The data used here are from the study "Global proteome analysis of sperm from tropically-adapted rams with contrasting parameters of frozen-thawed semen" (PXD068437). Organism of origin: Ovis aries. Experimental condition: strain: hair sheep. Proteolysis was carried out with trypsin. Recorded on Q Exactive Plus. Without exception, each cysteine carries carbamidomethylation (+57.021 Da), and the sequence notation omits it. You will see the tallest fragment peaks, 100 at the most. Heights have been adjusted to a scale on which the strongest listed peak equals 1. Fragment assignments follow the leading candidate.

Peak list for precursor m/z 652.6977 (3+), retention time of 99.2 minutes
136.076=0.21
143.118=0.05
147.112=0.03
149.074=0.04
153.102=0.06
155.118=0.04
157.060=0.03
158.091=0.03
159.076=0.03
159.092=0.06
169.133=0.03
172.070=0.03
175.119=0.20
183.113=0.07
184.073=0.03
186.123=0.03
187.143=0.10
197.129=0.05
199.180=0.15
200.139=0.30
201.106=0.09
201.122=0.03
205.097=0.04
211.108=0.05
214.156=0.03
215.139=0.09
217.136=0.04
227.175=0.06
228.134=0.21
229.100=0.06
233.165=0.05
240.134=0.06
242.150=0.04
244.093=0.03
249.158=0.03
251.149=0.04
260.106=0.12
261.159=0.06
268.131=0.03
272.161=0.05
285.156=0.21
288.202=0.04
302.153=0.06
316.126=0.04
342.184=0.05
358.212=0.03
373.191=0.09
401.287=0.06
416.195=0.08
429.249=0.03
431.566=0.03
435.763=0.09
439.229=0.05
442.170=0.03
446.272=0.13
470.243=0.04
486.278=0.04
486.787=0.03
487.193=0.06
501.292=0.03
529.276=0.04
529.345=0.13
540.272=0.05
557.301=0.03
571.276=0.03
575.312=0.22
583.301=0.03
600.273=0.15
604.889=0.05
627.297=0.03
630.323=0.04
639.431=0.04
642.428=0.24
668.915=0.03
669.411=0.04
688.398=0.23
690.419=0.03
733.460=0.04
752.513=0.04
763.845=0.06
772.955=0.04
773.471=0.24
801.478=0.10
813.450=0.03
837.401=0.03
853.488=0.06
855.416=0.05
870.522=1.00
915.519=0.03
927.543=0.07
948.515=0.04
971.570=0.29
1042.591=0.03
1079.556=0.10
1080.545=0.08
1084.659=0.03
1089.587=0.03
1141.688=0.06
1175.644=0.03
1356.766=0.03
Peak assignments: 175.119 y1 +R | 288.202 y2 +I | 401.287 y3 +L | 529.345 y4 +Q | 642.428 y5 +L | 773.471 y6 +M | 870.522 y7 +P | 435.763 y7++ | 971.570 y8 +T | 1084.659 y9 +I | 1356.766 y13 | 228.134 b2 +NL | 285.156 b3 +G | 416.195 b4 +M | 529.276 b5 +I | 158.091 y1-NH3 | 853.488 y7-NH3 | 211.108 b2-NH3 | 268.131 b3-NH3 | 200.139 a2 | 159.076 int GT | 187.143 int IT-CO | 197.129 int IT-H2O | 199.180 int LI-CO | 201.106 int PM-CO | 214.156 int LQ-CO | 215.139 int IT | 227.175 int LI | 229.100 int PM | 242.150 int LQ | 272.161 int TGI | 302.153 int LGM | 342.184 int PML | 373.191 int MLQ | 470.243 int PMLQ
Hits:
1) NLGMIAGGTGITPMLQLIR, probability 99%
Modifications: none
Chemical formula: C85H150N24O24S2
Explained intensity: 55%
Bond coverage: 14 of 18
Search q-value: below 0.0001
Residues the ladder does not order: N1-L2, G7-G10